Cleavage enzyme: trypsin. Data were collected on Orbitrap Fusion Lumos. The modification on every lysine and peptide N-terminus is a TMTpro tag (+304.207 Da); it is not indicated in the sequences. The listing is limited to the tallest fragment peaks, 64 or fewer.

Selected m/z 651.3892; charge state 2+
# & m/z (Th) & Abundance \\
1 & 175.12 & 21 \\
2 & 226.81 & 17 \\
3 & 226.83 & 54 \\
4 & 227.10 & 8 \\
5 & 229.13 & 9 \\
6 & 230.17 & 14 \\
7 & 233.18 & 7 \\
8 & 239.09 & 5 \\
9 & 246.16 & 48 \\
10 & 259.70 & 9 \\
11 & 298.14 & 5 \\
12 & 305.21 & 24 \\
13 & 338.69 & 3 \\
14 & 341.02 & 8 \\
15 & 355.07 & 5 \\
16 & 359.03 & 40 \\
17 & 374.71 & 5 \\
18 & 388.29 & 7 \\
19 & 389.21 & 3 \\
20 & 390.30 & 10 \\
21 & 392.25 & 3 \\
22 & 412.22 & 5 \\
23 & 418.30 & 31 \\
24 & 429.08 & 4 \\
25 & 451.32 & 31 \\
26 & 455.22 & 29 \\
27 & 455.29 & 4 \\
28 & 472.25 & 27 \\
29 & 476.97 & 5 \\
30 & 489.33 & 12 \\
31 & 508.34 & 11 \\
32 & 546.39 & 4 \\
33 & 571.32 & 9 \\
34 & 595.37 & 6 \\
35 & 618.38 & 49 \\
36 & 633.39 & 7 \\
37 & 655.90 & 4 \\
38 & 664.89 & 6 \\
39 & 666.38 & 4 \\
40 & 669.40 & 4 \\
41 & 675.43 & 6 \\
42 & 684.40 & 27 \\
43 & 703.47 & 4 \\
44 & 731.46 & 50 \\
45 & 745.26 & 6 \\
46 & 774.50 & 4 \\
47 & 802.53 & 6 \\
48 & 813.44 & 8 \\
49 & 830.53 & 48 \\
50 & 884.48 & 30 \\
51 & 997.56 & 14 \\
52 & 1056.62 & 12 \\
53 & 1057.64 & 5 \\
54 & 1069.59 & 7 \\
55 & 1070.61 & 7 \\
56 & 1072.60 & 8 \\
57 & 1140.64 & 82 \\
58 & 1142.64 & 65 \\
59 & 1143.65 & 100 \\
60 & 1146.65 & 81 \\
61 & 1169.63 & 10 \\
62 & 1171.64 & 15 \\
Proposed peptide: LAELVPEAR 0.99
Formula: C52[13C]7H101N13[15N]2O17
Mass error: -2.8 ppm
Backbone bonds with an ion: 7 of 8
Stretches of unproven order: P6-E7
Matched peaks:
y1+: 175.12
y2-NH3+: 229.13
y2+: 246.16
int PEA: 298.14
cleaved tag: 305.21
a1+: 390.30
b1+: 418.30
y4-NH3+: 455.22
y4+: 472.25
b2+: 489.33
y5+: 571.32
b3+: 618.38
y6+: 684.40
b4+: 731.46
a5+: 802.53
y7+: 813.44
b5+: 830.53
y8+: 884.48
b7+: 1056.62